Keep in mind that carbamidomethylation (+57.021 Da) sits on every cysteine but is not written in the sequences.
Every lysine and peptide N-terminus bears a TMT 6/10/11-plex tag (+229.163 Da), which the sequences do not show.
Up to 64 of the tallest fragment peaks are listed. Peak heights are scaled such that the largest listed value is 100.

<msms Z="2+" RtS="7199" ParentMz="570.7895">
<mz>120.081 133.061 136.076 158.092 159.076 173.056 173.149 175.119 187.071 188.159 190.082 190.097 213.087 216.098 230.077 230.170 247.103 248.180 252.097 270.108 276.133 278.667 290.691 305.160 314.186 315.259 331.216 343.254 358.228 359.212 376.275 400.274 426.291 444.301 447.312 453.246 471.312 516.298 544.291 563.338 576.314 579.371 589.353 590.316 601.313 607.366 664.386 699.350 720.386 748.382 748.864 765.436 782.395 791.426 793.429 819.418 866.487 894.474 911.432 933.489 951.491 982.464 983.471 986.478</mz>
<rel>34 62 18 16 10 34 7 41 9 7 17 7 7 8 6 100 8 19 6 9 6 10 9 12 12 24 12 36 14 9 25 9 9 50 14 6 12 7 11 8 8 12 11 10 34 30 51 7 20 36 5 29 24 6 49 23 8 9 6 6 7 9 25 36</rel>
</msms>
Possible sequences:
1) ITYGETGGN (0.99)
Modified residues: only the fixed ones | Chemical formula: C46[13C]4H78N11[15N]O18 | Calculated mass: 1139.5662 Da | Precursor mass error: -1.5 ppm | Bonds covered: 8 of 8 | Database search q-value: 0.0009 | Species: Homo sapiens | Precursor neutral mass: 1139.564 Da | Residues whose order the peaks leave open: none
Ion assignments: 133.06 = y1, 136.08 = imm Y, 173.06 = y2-NH3, 190.08 = y2, 216.10 = int(TGG), 230.08 = y3-NH3, 230.17 = tag ion, 247.10 = y3, 315.26 = a1, 343.25 = b1, 426.29 = b2-H2O, 444.30 = b2, 579.37 = a3, 589.35 = b3-H2O, 607.37 = b3, 664.39 = b4, 765.44 = a5, 793.43 = b5, 866.49 = a6, 894.47 = b6, 933.49 = b7-H2O, 951.49 = b7

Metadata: Sample source (organism): Homo sapiens. Digestion was done with trypsin. The instrument in this experiment was Q Exactive; ions were fragmented by HCD.